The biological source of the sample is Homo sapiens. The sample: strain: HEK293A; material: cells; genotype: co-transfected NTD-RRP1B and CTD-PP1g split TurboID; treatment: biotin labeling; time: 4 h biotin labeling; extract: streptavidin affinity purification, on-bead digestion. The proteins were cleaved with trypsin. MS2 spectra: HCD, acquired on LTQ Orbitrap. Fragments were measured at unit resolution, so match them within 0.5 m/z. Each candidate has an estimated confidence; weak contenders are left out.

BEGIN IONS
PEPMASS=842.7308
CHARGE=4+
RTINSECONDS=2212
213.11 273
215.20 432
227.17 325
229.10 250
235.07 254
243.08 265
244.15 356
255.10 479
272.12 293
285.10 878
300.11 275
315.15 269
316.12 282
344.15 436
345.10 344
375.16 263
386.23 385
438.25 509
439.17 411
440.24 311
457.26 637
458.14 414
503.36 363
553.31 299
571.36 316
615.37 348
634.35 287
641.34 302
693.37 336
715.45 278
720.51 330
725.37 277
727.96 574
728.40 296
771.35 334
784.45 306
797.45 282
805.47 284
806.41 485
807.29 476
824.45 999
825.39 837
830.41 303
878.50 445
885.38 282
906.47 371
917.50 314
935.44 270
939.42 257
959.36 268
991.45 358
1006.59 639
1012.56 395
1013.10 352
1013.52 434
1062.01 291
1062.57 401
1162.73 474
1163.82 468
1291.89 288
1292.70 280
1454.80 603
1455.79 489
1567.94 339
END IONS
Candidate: GQVLPAHTLLNTVDVELIYEGVKYVLKVTR (prob. 90%)
Mods: none
Elemental formula: C155H255N39O44
Precursor error: +0.8 ppm
Intensity explained: 34%
Cleavages seen: 13 of 29
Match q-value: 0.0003
Species: Homo sapiens
Fragment annotation:
285.10	b3
375.16	y3
503.36	y4
553.31	y9++
715.45	y6
727.96	y12++
784.45	y13++
878.50	y7
885.38	b24+++
917.50	b9
1006.59	y8
1012.56	y17++ or b10-H2O
1013.52	b10-NH3
1062.57	y18++
1162.73	y10
1291.89	y11
1292.70	y11 13C
1454.80	y12
1455.79	y12 13C
1567.94	y13